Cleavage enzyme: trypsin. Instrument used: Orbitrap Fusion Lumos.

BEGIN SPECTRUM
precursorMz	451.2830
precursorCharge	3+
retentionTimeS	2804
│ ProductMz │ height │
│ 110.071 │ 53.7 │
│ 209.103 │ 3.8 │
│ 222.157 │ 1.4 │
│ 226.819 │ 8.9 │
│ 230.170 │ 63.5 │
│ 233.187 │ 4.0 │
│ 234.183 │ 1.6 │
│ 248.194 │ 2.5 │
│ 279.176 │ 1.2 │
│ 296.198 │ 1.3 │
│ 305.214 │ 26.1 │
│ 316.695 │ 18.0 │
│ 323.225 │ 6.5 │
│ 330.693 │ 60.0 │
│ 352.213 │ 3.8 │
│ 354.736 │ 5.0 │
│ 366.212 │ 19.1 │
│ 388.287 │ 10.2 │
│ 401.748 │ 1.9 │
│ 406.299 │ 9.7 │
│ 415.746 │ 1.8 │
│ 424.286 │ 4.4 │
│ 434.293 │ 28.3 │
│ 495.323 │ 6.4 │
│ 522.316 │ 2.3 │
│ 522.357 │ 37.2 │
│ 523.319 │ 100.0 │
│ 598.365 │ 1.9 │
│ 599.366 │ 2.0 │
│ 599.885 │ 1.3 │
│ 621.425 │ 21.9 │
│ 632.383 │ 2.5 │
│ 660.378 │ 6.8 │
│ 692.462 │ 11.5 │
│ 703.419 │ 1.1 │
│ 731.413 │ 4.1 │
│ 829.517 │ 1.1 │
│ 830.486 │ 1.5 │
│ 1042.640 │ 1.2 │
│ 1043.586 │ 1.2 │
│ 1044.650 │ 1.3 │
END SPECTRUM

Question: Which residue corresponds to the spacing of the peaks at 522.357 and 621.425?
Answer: The gap comes to 99.068. The residue that fits is valine (V), residue mass 99.068.

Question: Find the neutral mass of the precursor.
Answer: From (m/z − 1.00728) × 3 we get 1350.827 Da.

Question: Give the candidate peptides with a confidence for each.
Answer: (tmtpro)-FAHAVAK(tmtpro), high, 98%

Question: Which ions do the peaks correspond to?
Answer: 523.319 -> b2, 330.693 -> b3^2, 110.071 -> immonium H, 522.357 -> y2, 434.293 -> y1-17, 305.214 -> whole tag, 621.425 -> y3, 366.212 -> b4^2, 692.462 -> y4, 660.378 -> b3, 495.323 -> a2, 424.286 -> a1, 731.413 -> b4, 209.103 -> internal AH, 632.383 -> a3, 415.746 -> b5^2, 830.486 -> b5, 829.517 -> y5, 703.419 -> a4